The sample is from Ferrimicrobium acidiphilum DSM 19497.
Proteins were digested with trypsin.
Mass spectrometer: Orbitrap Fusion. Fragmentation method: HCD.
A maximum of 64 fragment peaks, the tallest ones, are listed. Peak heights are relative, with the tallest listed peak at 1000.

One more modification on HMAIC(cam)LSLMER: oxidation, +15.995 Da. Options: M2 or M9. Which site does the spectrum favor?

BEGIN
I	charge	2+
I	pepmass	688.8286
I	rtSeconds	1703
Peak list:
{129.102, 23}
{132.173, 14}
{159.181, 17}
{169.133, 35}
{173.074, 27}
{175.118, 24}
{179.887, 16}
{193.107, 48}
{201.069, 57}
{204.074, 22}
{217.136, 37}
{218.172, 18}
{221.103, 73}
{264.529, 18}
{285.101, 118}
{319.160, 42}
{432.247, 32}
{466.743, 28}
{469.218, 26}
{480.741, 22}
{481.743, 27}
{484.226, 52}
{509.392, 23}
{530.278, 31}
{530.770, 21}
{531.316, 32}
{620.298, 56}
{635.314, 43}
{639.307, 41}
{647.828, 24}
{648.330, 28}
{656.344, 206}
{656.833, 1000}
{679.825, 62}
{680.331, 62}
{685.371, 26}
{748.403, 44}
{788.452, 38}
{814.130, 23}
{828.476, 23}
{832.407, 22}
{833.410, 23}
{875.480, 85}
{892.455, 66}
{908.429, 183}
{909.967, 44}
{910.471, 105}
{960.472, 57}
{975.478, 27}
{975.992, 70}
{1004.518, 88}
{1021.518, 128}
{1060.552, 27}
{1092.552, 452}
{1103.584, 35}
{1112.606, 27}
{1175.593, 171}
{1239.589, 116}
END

The site is M2, that is, HM(ox)AIC(cam)LSLMER. With the modification on M2 there is a fit to y7 at 908.429, y8 at 1021.518 and y9 at 1092.552; with it on M9 there is not.

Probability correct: 99%
Peak assignments:
y1	175.12
b2-CH4SO	221.10
b2	285.10
b4	469.22
y4-H2O	530.28
y10++	620.30
y5	635.31
precursor-H2O++	679.83
precursor-H2O++ isotope	680.33
y6	748.40
y7	908.43
y8	1021.52
y9	1092.55
y10-CH4SO	1175.59
y10	1239.59